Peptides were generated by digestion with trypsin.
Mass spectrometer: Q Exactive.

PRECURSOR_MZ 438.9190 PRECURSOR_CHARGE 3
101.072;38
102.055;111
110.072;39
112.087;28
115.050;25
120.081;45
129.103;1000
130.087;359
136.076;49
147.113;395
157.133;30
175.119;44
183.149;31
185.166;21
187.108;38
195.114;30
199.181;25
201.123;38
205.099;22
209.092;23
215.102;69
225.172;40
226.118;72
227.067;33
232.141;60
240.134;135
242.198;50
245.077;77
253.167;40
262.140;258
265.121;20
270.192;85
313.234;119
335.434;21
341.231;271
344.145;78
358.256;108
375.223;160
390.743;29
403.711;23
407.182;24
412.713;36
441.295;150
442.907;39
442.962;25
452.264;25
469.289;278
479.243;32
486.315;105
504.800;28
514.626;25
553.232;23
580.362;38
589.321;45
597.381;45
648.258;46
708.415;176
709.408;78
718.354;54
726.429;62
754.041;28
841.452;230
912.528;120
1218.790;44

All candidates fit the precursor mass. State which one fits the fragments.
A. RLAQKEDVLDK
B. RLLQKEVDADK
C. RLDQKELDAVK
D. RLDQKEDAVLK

Candidate A. Matches (b and y ions) = 11 for A, 3 for B, 2 for C and 2 for D.

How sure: 99%
Fragment matches: 101.072 -> immonium Q, 102.055 -> immonium E, 112.087 -> immonium R-NH3, 129.103 -> y1-H2O, 130.087 -> y1-NH3, 147.113 -> y1, 187.108 -> internal-DV-CO, 215.102 -> internal-DV, 227.067 -> internal-ED-H2O, 242.198 -> a2, 245.077 -> internal-ED, 253.167 -> b2-NH3, 262.140 -> y2, 270.192 -> b2, 313.234 -> a3, 341.231 -> b3, 344.145 -> internal-EDV, 375.223 -> y3, 412.713 -> b7-NH3 2+, 441.295 -> a4, 452.264 -> b4-NH3, 469.289 -> b4, 479.243 -> y8-NH3 2+, 580.362 -> b5-NH3, 589.321 -> y5, 597.381 -> b5, 708.415 -> b6-H2O, 709.408 -> b6-NH3, 718.354 -> y6, 726.429 -> b6, 841.452 -> b7